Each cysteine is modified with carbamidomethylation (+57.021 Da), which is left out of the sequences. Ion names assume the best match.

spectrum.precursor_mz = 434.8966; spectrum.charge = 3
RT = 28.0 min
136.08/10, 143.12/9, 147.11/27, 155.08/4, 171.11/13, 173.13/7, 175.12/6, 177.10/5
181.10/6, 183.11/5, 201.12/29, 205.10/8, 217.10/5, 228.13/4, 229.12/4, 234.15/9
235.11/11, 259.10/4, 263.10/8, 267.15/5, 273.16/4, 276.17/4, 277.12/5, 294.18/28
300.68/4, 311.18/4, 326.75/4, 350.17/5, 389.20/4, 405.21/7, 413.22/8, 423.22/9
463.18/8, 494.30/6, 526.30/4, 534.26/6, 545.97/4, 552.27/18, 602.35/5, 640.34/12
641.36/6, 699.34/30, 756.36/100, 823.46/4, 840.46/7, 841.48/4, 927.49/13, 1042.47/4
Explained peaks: y1 = 147.11 | y8 = 927.49 | y5 = 640.34 | a2 = 235.11 | b2 = 263.10 | y3 = 413.22 | y7 = 840.46 | y4 = 526.30
Candidate peptides:
- FDISSINIHEK	99%
Mods: none
Elemental formula: C58H91N15O19
Precursor error: +4.9 ppm
Measured neutral mass: 1301.668 Da

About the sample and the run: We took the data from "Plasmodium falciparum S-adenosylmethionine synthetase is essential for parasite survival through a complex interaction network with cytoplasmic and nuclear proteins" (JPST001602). Sample details: organism: Plasmodium falciparum; strain: NF54; extract: streptavidin pull-down of biotinylated proteins; method: nanoLC-MS/MS Orbitrap Exploris 480 DDA positive mode. Digestion: trypsin. Precursors were fragmented using HCD.